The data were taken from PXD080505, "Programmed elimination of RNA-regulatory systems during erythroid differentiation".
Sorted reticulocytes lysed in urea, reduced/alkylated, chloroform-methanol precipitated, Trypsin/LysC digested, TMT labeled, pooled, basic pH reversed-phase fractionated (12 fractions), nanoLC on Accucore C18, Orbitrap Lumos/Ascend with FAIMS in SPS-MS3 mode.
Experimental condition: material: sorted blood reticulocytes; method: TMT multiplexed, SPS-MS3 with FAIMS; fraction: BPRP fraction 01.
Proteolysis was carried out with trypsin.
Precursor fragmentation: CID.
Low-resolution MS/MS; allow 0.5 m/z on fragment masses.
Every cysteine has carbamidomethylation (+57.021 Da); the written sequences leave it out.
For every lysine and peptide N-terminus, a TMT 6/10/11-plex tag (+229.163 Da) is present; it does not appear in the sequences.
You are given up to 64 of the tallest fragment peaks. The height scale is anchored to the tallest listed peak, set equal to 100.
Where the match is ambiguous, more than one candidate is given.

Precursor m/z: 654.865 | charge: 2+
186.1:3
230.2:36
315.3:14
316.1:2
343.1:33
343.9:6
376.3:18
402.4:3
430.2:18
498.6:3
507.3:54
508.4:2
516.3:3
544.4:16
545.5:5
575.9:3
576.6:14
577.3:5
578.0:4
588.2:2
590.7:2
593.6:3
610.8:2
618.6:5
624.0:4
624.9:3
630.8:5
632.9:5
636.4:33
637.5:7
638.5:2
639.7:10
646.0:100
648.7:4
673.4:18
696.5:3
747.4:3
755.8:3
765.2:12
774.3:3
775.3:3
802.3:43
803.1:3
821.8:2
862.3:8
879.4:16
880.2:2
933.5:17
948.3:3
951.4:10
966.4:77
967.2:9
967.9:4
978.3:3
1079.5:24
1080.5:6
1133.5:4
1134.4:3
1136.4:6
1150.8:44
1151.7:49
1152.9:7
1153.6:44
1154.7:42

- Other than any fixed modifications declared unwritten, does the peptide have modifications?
  The answer is no.

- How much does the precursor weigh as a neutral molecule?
  It is 1307.715 Da, since (m/z − 1.00728) × 2 gives that value.

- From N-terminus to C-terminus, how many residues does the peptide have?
  The peptide has 7 residues.

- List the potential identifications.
  LSNEEMK
Posterior probability: 99%

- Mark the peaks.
    646.0 prec-H2O++
  966.4 y6
  507.3 y2
  802.3 b5
  636.4 y3
  343.1 b1
  376.3 y1
  673.4 b4
  430.2 b2
  933.5 b6
  879.4 y5
  544.4 b3
  315.3 a1
  765.2 y4
  967.2 y6 iso1
  862.3 y5-NH3
  637.5 y3 iso1
  545.5 b3 iso1
  747.4 y4-H2O
  402.4 a2
  803.1 b5 iso1
  516.3 a3
  508.4 y2 iso1
  880.2 y5 iso1

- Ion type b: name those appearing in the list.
  b1, b2, b3, b4, b5 and b6.